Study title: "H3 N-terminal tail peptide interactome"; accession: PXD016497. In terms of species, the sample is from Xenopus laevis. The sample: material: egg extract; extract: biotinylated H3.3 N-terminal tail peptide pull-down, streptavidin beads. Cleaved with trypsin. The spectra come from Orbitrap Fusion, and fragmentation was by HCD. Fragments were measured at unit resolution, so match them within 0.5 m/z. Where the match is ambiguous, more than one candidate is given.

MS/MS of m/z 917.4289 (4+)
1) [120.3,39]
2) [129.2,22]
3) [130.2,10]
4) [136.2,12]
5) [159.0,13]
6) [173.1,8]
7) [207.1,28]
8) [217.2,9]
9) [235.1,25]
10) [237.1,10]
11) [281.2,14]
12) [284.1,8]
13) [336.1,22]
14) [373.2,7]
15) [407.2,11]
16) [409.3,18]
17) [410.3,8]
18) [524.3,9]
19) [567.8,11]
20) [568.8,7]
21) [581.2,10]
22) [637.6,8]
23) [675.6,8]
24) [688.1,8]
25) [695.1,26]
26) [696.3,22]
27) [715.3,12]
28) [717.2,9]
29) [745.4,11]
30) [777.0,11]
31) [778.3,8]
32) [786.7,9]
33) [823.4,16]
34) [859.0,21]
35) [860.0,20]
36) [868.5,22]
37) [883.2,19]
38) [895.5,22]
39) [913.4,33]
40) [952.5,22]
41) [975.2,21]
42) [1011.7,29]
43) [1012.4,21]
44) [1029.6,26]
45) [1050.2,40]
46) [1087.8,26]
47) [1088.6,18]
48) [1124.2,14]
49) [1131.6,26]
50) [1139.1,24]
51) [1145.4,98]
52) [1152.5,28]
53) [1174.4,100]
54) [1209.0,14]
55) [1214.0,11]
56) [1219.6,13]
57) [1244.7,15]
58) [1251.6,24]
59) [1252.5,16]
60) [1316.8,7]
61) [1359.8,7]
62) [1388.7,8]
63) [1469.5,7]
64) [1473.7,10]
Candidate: FSGDLDNMTSREDLHALFQTHGEIEWIDFSR [firm, 99%]
Modified residues: none
Share of listed intensity explained: 45%
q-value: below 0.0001
Precursor neutral mass: 3665.686 Da
Peak assignments:
mz,ion
1174.4,y30+++
1050.2,y26+++
120.3,imm F
1011.7,y25+++
207.1,a2
1087.8,y27+++
695.1,y11++
235.1,b2
1251.6,y10
952.5,y7
895.5,b16++
975.2,y16++
883.2,y14++
409.3,y3
823.4,y6
1252.5,y10 iso1
1209.0,b21++
159.0,imm W
745.4,y12++
407.2,b4
524.3,y4
217.2,b2-H2O
1388.7,y11